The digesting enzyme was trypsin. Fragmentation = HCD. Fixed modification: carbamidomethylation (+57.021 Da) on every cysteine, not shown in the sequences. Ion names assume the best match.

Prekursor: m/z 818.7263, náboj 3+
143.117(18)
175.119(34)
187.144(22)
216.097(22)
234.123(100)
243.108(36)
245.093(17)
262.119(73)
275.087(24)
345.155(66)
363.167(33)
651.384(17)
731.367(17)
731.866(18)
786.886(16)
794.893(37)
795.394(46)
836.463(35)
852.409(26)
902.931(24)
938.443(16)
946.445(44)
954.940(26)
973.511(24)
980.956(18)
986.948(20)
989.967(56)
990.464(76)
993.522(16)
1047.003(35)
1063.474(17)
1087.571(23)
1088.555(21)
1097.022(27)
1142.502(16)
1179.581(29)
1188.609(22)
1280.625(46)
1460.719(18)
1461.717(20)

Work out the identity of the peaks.
175.119 is y1 +R, 651.384 is y5, 836.463 is y7 +NA, 973.511 is y8 +H, 1087.571 is y9 +N, 1188.609 is y10 +T, 1460.719 is y13 +GNT, 794.893 is y15(2+) +GA, 852.409 is y16(2+) +D, 902.931 is y17(2+) +T, 946.445 is y18(2+) +S, 989.967 is y19(2+) +S, 1097.022 is y21(2+) +TL, 262.119 is b2 +NF, 363.167 is b3 +T, 980.956 is y19-18(2+), 245.093 is b2-17, 345.155 is b3-18, 234.123 is a2, 216.097 is internal NT, 243.108 is internal AGN, 795.394 is y15(2+)+i, 990.464 is y19(2+)+i, 1461.717 is y13+i

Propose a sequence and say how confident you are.
NFTLSSTDGAGNTTNHNAYSLIR, 0.99

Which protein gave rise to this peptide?
Putative hemagglutinin/hemolysin-related protein (Bd0209, Q6MR86, Bdellovibrio bacteriovorus), residues 401 to 423.

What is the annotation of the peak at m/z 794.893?
It is y15(2+) at m/z 794.893: the last 15 residues (GAGNTTNHNAYSLIR), charge 2+.

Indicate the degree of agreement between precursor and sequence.
The calculated value is m/z 818.7263, and the resulting error is 0.0 ppm.